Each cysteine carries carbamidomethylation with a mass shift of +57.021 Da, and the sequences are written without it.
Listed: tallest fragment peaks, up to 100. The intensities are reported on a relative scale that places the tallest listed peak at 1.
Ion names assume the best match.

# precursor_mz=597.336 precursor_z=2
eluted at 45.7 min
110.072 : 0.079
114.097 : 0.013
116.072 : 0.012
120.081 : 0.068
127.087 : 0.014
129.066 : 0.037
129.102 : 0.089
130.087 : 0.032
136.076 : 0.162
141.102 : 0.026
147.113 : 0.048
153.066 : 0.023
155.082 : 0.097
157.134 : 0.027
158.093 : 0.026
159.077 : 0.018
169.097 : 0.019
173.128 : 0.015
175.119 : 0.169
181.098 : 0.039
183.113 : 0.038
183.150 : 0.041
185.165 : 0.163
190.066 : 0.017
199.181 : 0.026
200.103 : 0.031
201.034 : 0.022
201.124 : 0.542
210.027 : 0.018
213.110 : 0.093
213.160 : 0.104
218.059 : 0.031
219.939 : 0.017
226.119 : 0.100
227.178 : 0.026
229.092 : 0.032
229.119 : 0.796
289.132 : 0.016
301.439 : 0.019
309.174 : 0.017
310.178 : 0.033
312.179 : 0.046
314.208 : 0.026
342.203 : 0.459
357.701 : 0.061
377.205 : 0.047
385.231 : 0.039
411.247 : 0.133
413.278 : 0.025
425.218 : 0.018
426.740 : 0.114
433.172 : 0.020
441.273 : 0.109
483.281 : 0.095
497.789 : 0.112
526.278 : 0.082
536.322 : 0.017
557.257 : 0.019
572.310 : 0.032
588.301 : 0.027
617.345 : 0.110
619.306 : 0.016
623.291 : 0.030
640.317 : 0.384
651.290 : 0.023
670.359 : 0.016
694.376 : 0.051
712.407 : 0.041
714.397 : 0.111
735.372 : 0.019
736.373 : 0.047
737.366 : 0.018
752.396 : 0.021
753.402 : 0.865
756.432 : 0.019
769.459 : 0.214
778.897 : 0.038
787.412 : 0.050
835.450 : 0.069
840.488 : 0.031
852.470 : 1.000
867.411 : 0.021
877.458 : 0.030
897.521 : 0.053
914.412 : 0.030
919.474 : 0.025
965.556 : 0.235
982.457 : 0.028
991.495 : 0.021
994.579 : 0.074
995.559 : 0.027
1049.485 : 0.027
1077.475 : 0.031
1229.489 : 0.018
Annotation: 175.119 = y1 +R; 312.179 = y2 +H; 411.247 = y3 +V; 526.278 = y4 +D; 640.317 = y5 +N; 753.402 = y6 +L; 377.205 = y6^2+; 852.470 = y7 +V; 426.740 = y7^2+; 965.556 = y8 +I; 483.281 = y8^2+; 229.119 = b2 +DL; 342.203 = b3 +I; 441.273 = b4 +V; 158.093 = y1-NH3; 623.291 = y5-NH3; 736.373 = y6-NH3; 835.450 = y7-NH3; 201.124 = a2; 314.208 = a3; 413.278 = a4; 185.165 = IV-CO internal; 199.181 = LI-CO internal; 213.160 = IV internal; 227.178 = LI internal; 110.072 = Imm-H
Best match: DLIVLNDVHR
Certainty: very high, 99%
PTMs: none
Calculated mass: 1192.6564 Da
Matched intensity: 67%
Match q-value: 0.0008
Source protein: Aminopeptidase (anpepb.1, A4FUN4)
Species: Danio rerio
Measured neutral mass: 1192.657 Da
Residues whose order the peaks leave open: D1-L2

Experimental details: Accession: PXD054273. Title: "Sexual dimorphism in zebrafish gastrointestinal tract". organism=Danio rerio. Conditions of this sample: material: gastrointestinal tract. Digestion enzyme: trypsin. Instrument and fragmentation method: Q Exactive HF, HCD.